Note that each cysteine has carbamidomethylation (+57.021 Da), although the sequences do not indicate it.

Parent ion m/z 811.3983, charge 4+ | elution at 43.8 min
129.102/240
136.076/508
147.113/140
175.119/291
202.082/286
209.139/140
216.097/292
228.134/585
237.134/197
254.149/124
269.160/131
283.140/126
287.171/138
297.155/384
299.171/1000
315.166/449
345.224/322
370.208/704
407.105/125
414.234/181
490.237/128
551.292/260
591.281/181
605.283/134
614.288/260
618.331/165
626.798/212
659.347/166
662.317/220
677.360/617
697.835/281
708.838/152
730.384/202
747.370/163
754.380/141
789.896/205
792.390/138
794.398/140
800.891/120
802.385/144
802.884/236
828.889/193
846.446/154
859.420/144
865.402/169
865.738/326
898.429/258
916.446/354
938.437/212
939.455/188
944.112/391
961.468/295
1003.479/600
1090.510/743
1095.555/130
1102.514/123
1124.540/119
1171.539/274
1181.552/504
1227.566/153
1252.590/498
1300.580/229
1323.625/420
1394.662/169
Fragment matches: y1 +R 175.119, y3 +AV 345.224, y6 +AQD 659.347, y7 +A 730.384, y8 +E 859.420, y9 +G 916.446, y10 +S 1003.479, y11 +S 1090.510, y12 +H 1227.566, y12^2 614.288, y16^2 828.889, y24^3 865.402, y25^3 +V 898.429, y26^3 +H 944.112, b20^3 747.370, y12-18^2 605.283, immonium Y 136.076, y24^3 isotope 865.738
Ranked matches:
- [Acetyl]-ASLVHVGSRPYTEFPFGQHSSGEAAQDAVR, probability 90%
Calculated monoisotopic mass: 3241.5541 Da | Intensity explained: 31% | Protein match: von Willebrand factor A domain-containing protein 1 (VWA1, Q6PCB0) | Protein positions: 73-102 | Residues the ladder does not order: A1-V4, G7-F14, P15-Q18, A25-D27, A28-V29

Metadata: Source species: Homo sapiens. Conditions of this sample: clinical group: histologically normal; time: fetal; material: testis; extract: basic reversed-phase peptide fractionation; method: basic reversed-phase fractionation, LTQ Orbitrap Elite; fraction: 26. Digest: trypsin. Fragmentation method: HCD.